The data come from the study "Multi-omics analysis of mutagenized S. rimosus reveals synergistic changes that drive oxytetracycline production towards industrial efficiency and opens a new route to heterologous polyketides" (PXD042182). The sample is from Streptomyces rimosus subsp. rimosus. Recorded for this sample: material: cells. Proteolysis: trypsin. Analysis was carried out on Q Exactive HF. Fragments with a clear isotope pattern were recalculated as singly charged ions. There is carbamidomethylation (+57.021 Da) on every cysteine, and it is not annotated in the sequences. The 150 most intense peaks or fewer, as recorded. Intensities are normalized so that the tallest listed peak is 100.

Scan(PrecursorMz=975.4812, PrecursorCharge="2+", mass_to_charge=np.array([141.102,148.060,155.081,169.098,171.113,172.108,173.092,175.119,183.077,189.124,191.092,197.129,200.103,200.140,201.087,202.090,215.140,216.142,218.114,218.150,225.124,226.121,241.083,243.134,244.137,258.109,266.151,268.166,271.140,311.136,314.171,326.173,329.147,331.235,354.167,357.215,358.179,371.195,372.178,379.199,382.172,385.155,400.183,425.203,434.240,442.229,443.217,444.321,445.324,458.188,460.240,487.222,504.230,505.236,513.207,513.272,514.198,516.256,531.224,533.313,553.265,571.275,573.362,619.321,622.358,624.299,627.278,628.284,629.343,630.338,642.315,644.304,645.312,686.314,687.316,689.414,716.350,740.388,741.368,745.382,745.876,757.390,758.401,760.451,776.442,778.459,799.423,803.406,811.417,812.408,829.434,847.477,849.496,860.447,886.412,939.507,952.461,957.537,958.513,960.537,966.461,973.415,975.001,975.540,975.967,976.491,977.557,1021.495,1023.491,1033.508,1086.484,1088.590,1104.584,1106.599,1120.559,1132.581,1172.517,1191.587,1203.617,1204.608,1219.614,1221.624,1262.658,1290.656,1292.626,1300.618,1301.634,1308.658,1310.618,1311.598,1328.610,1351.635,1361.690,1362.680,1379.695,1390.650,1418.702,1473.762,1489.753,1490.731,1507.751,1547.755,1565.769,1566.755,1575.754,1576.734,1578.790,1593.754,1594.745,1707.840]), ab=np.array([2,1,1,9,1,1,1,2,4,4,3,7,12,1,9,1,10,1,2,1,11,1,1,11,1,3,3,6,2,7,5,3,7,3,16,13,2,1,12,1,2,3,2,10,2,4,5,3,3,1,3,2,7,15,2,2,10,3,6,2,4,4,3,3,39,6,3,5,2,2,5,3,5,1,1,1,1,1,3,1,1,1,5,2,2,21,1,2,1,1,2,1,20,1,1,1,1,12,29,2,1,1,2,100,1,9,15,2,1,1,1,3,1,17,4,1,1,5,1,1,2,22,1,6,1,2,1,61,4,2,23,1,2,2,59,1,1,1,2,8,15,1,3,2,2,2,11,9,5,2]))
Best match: ELEAQASDEQARPPAPAVA, 0.99
Modified residues: none
Molecular formula: C82H132N24O31
Monoisotopic mass: 1948.9490 Da
Share of listed intensity explained: 62%
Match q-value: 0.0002
Peaks accounted for: 141.102 (int PA-CO), 169.098 (int PA), 171.113 (y(2)-H2O), 172.108 (int AQ-CO), 173.092 (int EA-CO), 183.077 (int EA-H2O), 189.124 (y(2)), 200.103 (int AQ), 201.087 (int EA), 202.090 (int EA M+1), 215.140 (a(2)), 216.142 (a(2) M+1), 225.124 (b(2)-H2O), 243.134 (b(2)), 244.137 (b(2) M+1), 258.109 (int EQ), 266.151 (int PPA), 268.166 (int PAV), 271.140 (int AQA), 311.136 (int EAQ-H2O), 314.171 (int LEA), 329.147 (int EAQ), 354.167 (b(3)-H2O), 357.215 (y(4)), 372.178 (b(3)), 400.183 (int EAQA), 425.203 (b(4)-H2O), 434.240 (int PPAPA), 442.229 (int LEAQ), 443.217 (b(4)), 533.313 (int PPAPAV), 553.265 (b(5)-H2O), 571.275 (b(5)), 622.358 (y(7)), 624.299 (b(6)-H2O), 642.315 (b(6)), 745.382 (y(15)-H2O^2), 778.459 (y(8)), 849.496 (y(9)), 960.537 (y(10)-NH3), 973.415 (b(9)), 977.557 (y(10)), 1088.590 (y(11)-H2O), 1106.599 (y(11)), 1172.517 (b(11)), 1203.617 (y(12)-H2O), 1221.624 (y(12)), 1290.656 (y(13)-H2O), 1300.618 (a(12)), 1308.658 (y(13)), 1328.610 (b(12)), 1361.690 (y(14)-H2O), 1362.680 (y(14)-NH3), 1379.695 (y(14)), 1489.753 (y(15)-H2O), 1490.731 (y(15)-NH3), 1507.751 (y(15)), 1565.769 (a(15)), 1575.754 (b(15)-H2O), 1576.734 (b(15)-NH3), 1578.790 (y(16)), 1593.754 (b(15)), 1594.745 (b(15) M+1), 1707.840 (y(17))